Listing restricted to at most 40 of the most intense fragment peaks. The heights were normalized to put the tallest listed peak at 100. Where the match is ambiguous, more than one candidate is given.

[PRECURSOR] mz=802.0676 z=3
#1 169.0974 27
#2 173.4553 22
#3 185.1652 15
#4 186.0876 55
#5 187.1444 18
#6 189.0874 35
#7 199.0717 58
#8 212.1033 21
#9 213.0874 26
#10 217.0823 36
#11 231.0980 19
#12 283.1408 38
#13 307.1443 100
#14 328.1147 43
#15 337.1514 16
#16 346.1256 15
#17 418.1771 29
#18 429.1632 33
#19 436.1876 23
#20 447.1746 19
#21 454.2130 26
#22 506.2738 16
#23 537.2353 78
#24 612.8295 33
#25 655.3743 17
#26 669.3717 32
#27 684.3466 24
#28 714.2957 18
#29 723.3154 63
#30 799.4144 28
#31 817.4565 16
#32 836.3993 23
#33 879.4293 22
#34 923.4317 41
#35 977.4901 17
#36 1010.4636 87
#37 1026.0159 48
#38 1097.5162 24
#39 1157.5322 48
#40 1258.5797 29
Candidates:
  ANPAPPVGPALGQHGVNIMEFC[Carbamidomethyl]K [probable]
Formula: C106H166N30O30S2
Theoretical neutral mass: 2403.1828 Da
Bonds covered: 9 of 22
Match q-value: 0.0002
Taxon: Fusobacterium nucleatum
Interpreted peaks: y2 (307.14), y3 (454.21), y5 (714.30), y9 (1097.52), y16 2+ (879.43), y18 2+ (977.49), y19 2+ (1026.02), b2 (186.09), b3 (283.14), b4-NH3 (337.15)

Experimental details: The sample was taken from Fusobacterium nucleatum subsp. nucleatum ATCC 23726. Conditions of this sample: strain: ATCC 23726; material: cells; genome: NZ_CP028109.1. Proteolytic enzyme: trypsin. Instrument used: Orbitrap Fusion. Fragmentation used: HCD.